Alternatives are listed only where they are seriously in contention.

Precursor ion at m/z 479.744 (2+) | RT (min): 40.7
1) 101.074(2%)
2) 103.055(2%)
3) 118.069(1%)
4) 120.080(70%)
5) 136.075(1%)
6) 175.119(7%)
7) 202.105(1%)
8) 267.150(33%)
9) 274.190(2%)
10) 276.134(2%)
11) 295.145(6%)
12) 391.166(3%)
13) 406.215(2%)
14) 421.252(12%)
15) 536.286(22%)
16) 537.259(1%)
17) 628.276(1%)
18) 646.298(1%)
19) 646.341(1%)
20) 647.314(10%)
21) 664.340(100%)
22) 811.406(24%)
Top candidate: FFQDFVR - 0.99
Modified residues: none; Molecular formula: C47H63N11O11; Monoisotopic mass: 957.4709 Da; Bonds covered: 6 of 6; Precursor neutral mass: 957.473 Da
Identified fragments: 175.119 (y1), 274.190 (y2), 421.252 (y3), 536.286 (y4), 664.340 (y5), 811.406 (y6), 406.215 (y6(2+)), 295.145 (b2), 646.341 (y5-H2O), 647.314 (y5-NH3), 267.150 (a2), 276.134 (internal-FQ), 120.080 (imm F)

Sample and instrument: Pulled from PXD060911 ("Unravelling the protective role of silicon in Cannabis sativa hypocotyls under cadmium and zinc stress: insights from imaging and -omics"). Sample species: Cannabis sativa. The study asks how cadmium and zinc stress affect bast fibre formation in young hemp hypocotyls, and whether silicon protects against them. Plants were grown as control, silicon alone, cadmium, cadmium plus silicon, zinc, and zinc plus silicon, with 4 biological replicates each. Hypocotyl cell wall proteins were extracted in fractions and analysed by proteomics alongside microscopy. Sample details: material: hypocotyl; treatment: control. The protease here was trypsin. Instrument and fragmentation method: TripleTOF 6600, CID.